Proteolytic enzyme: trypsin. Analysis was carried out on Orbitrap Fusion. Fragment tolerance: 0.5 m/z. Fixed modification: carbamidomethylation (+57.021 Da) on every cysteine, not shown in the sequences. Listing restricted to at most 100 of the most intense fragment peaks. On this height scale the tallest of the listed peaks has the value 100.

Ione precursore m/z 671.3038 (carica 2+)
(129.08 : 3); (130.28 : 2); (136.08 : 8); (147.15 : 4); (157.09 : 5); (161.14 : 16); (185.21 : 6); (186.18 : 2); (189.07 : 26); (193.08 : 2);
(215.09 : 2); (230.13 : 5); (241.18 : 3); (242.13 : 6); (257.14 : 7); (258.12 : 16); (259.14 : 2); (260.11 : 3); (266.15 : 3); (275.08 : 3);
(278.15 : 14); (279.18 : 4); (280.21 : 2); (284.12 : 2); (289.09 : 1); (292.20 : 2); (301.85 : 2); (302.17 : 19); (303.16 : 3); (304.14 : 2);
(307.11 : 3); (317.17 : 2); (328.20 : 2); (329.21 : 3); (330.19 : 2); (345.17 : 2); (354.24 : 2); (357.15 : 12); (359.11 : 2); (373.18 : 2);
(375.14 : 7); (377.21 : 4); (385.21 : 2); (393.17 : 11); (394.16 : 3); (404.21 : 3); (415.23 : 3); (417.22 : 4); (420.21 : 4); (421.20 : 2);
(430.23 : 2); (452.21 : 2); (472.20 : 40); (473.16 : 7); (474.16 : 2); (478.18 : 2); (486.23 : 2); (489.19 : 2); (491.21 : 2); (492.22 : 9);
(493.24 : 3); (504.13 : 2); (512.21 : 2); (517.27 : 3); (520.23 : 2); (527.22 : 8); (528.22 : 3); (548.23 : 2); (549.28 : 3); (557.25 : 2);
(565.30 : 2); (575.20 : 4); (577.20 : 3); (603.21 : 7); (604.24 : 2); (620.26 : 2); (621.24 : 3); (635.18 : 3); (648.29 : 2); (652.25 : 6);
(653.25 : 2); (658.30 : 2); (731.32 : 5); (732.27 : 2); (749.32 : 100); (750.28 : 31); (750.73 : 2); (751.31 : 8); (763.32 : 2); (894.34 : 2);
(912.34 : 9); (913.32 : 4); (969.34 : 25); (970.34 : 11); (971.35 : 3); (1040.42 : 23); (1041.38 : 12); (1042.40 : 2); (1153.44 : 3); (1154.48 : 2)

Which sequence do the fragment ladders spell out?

The precursor has m/z 671.3038 and charge 2+, which gives a neutral mass of 1340.593 Da.

y ions: C-terminus first, starting mass water plus a proton (19.018):
y1 147.15: +128.13 = K/Q
y2 278.15: +131.00 = M
y3 393.17: +115.02 = D
y4 492.22: +99.05 = V
y5 652.25: +160.03 = C(+57.02)
y6 749.32: +97.07 = P
y7 912.34: +163.02 = Y
y8 969.34: +57.00 = G
y9 1040.42: +71.08 = A
y10 1153.44: +113.02 = L/I
From the final y ion to the whole peptide (MH+): 188.16 = a mass that would fit G + M, or S + T

b ladder as read from the N-terminus, with a proton (1.007) as the base:
b2 189.07: +188.06 = a mass that would fit G + M, or S + T
b3 302.17: +113.10 = L/I
b4 373.18: +71.01 = A
b5 430.23: +57.05 = G

What the steps support is [188.06]LAGYPCVDM(K/Q); they leave the rest open. Mass does not tell L from I, so L stands for either.

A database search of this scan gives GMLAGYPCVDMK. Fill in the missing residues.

GM weighs 188.062, for the gap of 188.06.
Whole peptide: calculated 1340.593 Da, measured 1340.593.

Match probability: 99%
Annotated peaks: 129.08 -> y1-H2O | 136.08 -> Imm-Y | 147.15 -> y1 | 161.14 -> a2 | 189.07 -> b2 | 260.11 -> y2-H2O | 278.15 -> y2 | 302.17 -> b3 | 345.17 -> a4 | 373.18 -> b4 | 393.17 -> y3 | 394.16 -> y3 iso1 | 430.23 -> b5 | 492.22 -> y4 | 493.24 -> y4 iso1 | 575.20 -> b6-H2O | 577.20 -> y10++ | 652.25 -> y5 | 653.25 -> y5 iso1 | 731.32 -> y6-H2O | 749.32 -> y6 | 750.28 -> y6 iso1 | 912.34 -> y7 | 913.32 -> y7 iso1 | 969.34 -> y8 | 970.34 -> y8 iso1 | 1040.42 -> y9 | 1041.38 -> y9 iso1 | 1153.44 -> y10 | 1154.48 -> y10 iso1